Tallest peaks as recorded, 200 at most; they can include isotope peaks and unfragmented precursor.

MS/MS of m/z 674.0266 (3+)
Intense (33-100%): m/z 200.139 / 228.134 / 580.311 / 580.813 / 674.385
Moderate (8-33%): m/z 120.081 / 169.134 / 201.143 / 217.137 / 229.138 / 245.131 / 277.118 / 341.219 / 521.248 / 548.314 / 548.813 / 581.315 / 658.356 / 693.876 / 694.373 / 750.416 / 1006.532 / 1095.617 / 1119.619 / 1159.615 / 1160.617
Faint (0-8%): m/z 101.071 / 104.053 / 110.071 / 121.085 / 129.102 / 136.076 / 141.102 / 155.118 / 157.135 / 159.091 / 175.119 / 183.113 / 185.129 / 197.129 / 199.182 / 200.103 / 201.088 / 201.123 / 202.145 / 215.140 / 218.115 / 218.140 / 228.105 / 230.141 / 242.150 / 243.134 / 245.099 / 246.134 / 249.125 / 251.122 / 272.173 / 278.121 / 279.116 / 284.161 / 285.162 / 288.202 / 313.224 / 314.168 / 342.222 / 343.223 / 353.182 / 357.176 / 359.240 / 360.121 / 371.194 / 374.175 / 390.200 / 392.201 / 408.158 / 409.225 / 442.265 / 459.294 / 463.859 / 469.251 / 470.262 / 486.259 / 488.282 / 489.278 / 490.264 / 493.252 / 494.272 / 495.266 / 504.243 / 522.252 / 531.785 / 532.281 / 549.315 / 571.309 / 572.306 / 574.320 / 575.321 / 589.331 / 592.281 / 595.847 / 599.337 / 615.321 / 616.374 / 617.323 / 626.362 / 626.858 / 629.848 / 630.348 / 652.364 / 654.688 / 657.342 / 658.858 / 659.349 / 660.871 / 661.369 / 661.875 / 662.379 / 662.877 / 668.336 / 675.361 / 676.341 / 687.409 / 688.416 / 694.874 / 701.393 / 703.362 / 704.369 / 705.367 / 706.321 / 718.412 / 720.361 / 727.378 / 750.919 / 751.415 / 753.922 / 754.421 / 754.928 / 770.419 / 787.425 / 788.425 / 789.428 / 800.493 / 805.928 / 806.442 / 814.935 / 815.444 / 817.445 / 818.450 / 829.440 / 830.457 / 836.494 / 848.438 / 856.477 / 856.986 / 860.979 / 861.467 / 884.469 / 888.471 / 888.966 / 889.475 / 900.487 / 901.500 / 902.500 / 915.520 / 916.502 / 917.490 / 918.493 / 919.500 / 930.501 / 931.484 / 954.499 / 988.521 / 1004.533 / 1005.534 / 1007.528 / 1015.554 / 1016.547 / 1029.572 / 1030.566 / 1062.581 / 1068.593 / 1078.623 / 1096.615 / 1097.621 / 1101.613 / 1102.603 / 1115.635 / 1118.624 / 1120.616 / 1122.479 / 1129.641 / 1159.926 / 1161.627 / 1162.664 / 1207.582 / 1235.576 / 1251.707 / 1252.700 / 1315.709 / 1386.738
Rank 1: IMFEIAGVPM[+15.9949]DIAKEALR, high
Monoisotopic mass: 2019.0533 Da; Mass error: +2.3 ppm; Intensity explained: 63%; Bond coverage: 16 of 17; Precursor neutral mass: 2019.058 Da; Order not shown by the fragments: I1-M2
Assigned peaks:
M immonium	104.05
F immonium	120.08
F immonium isotope	121.09
internal IA-CO	157.14
internal VP-CO	169.13
y1	175.12
internal IA	185.13
internal VP	197.13
internal AK	200.14
internal EA	201.09
internal AK isotope	201.14
internal AK 2nd isotope	202.15
internal EI-CO	215.14
a2	217.14
a2 isotope	218.14
internal AGV	228.13
internal AGV isotope	229.14
internal AGV 2nd isotope	230.14
internal IAG	242.15
internal EI	243.13
b2	245.13
b2 isotope	246.13
internal FE-CO	249.13
internal MF-CO	251.12
internal FE	277.12
internal FE isotope	278.12
internal MF	279.12
y2	288.20
internal IAK	313.22
internal IAGV	341.22
y3	359.24
internal PM[+15.9949]D	360.12
internal EIAG	371.19
internal FEI	390.20
b3	392.20
internal MFE	408.16
internal IAKE	442.27
y4	488.28
a4	493.25
b4	521.25
b4 isotope	522.25
y9^2	531.79
y10-CH4SO^2	548.31
y10-CH4SO^2 isotope	548.81
y10-CH4SO^2 2nd isotope	549.32
y10-H2O^2	571.31
y10^2	580.31
y10^2 isotope	580.81
y10^2 2nd isotope	581.32
y5	616.37
y11^2	629.85
y11^2 isotope	630.35
y12^2	658.36
y12^2 isotope	658.86
y13-CH4SO^2	661.88
y13-CH4SO^2 isotope	662.38
y13-CH4SO^2 2nd isotope	662.88
y6	687.41
y6 isotope	688.42
y13^2	693.88
y13^2 isotope	694.37
y13^2 2nd isotope	694.87
y14-CH4SO^2	718.41
y14^2	750.42
y14^2 isotope	750.92
y14^2 2nd isotope	751.42
y7	800.49
y15-H2O^2	805.93
y15^2	814.94
y16-CH4SO^2	856.48
y16-CH4SO^2 isotope	856.99
b8	861.47
y16^2	888.47
y16^2 isotope	888.97
y16^2 2nd isotope	889.48
y8	915.52
y10-CH4SO	1095.62
y10-CH4SO isotope	1096.62
y10-CH4SO 2nd isotope	1097.62
y10	1159.62
y10 isotope	1160.62
y10 2nd isotope	1161.63
y12-CH4SO	1251.71
y12-CH4SO isotope	1252.70
y12	1315.71
y13	1386.74

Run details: The study's record names Cellulophaga lytica and Pseudosulfitobacter pseudonitzschiae. The study examines how coculture on agar affects the proteomes of the marine bacteria Pseudosulfitobacter pseudonitzschiae SW and Cellulophaga lytica PlyA2, which interact through microbial hitchhiking. Monocultures of each strain and cocultures were grown on rich marine agar, with four biological replicate plates per condition, and analysed by label-free shotgun proteomics. Conditions of this sample: material: cells from agar colonies; medium: RMAR agar (1.2% agar). The digestion used trypsin. The peptide ions were fragmented by HCD; the mass spectrometer was Orbitrap Exploris 480.